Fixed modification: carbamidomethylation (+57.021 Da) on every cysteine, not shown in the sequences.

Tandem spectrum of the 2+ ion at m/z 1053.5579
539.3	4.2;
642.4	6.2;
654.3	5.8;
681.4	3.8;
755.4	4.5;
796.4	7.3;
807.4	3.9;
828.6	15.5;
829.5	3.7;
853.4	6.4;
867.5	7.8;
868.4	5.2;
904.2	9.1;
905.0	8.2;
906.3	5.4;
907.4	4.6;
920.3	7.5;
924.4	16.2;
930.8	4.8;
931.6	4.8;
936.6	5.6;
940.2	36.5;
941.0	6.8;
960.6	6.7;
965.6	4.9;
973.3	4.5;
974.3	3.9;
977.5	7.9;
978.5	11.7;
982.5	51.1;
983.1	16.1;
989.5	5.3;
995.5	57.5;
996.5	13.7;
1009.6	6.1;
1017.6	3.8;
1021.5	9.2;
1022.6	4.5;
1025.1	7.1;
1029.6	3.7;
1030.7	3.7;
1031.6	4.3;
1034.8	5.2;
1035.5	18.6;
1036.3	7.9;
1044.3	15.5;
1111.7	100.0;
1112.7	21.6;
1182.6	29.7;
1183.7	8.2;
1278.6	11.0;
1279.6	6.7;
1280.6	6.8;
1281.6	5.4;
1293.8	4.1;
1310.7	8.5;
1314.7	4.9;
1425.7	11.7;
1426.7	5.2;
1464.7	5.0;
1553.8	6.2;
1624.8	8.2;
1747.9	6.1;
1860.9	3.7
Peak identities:
y6: 642.4
y8 +GE: 828.6
y11 +PGE: 1111.7
y12 +A: 1182.6
y13 +Q: 1310.7
y14 +D: 1425.7
y15 +Q: 1553.8
y16 +A: 1624.8
y19^2 +PLE: 982.5
b7: 681.4
b8 +D: 796.4
b9 +Q: 924.4
b10 +A: 995.5
b13 +PGE: 1278.6
b15 +GE: 1464.7
b18 +GLL: 1747.9
b19 +I: 1860.9
y13-NH3: 1293.8
b9-H2O: 906.3
b10-H2O: 977.5
b10-NH3: 978.5
precursor-H2O^2: 1044.3
y8+i: 829.5
y11+i: 1112.7
y12+i: 1183.7
b13+i: 1279.6
y14+i: 1426.7
Likeliest peptide: AAPLEAQDQAPGEGEGLLIVK
Reliability: confident
Also possible: none close
PTMs: none
Molecular formula: C92H152N24O32
Theoretical neutral mass: 2105.1004 Da
Precursor error: +0.4 ppm
Cleavages seen: 11 of 20
Neutral mass: 2105.101 Da
Stretches of unproven order: P3-E5, P11-E13, G14-E15, G16-L18, V20-K21

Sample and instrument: Sample conditions: run type: standard; material: synthetic tryptic peptide pool. The peptide ions were fragmented by CID; the mass spectrometer was Orbitrap Fusion ETD. Fragments were measured at unit resolution, so match them within 0.5 m/z. These are synthetic peptides, not a digest.